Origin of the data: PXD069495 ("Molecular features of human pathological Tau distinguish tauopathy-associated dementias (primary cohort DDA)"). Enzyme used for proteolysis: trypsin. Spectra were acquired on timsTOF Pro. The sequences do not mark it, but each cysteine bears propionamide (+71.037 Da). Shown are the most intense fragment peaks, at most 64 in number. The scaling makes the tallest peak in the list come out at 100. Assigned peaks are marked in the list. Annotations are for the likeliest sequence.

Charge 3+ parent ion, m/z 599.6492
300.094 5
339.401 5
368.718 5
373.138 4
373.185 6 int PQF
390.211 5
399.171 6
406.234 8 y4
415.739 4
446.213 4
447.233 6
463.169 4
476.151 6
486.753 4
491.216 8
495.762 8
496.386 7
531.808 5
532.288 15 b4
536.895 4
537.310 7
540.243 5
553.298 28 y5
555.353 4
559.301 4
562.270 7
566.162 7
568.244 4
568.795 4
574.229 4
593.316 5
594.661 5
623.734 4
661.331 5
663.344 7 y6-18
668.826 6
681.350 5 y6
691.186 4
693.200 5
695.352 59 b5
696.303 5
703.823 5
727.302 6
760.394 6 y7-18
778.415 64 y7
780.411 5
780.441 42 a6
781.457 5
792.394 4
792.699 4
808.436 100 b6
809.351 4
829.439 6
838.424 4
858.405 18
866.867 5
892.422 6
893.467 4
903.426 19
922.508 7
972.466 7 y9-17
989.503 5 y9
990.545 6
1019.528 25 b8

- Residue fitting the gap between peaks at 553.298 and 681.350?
  The gap is 128.052, which matches glutamine (Q), residue mass 128.059.

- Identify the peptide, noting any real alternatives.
  FRLDYLPNPQFSTAK - 99%

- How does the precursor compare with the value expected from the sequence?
  The theoretical value, m/z 599.6492, yields a relative error of 0.0 ppm.

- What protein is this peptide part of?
  Plexin-D1 (PLXND1, Q9Y4D7), residues 1168 to 1182.

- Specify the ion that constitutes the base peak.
  The peak at m/z 808.436 is assigned to b6, which represents the first 6 residues (FRLDYL), charge 1+.